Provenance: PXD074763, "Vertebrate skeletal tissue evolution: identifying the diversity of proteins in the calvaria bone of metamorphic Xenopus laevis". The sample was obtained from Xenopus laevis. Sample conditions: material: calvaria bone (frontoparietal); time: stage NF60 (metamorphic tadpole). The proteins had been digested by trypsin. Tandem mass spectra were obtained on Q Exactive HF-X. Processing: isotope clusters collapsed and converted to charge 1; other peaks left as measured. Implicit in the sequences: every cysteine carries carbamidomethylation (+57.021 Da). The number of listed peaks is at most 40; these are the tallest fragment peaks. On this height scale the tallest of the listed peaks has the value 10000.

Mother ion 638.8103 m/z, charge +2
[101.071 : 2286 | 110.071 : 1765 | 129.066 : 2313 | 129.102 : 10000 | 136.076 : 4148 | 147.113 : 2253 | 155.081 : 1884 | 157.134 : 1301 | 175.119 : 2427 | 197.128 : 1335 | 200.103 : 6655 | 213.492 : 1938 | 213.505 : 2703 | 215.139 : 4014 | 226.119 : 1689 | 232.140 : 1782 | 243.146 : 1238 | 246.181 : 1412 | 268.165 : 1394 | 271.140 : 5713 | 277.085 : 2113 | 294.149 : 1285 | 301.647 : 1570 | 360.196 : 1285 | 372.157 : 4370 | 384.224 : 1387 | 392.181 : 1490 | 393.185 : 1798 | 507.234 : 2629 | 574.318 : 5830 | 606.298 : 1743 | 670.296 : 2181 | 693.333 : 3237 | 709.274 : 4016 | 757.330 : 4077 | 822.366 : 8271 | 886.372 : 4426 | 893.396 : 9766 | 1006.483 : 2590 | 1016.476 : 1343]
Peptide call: GAAAIAICCQNK (near certain, 99%)
Mods: only the fixed ones
Calculated mass: 1275.6064 Da
Matched intensity: 46%
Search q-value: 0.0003
Order taken from the database: G1-A2, C8-N11
What each peak is: y1 = 147.11 | y5 = 709.27 | y6 = 822.37 | y7 = 893.40 | y8 = 1006.48 | b2 = 129.07 | b3 = 200.10 | b4 = 271.14 | b5 = 384.22 | y1-H2O = 129.10 | y2-H2O = 243.15 | a2 = 101.07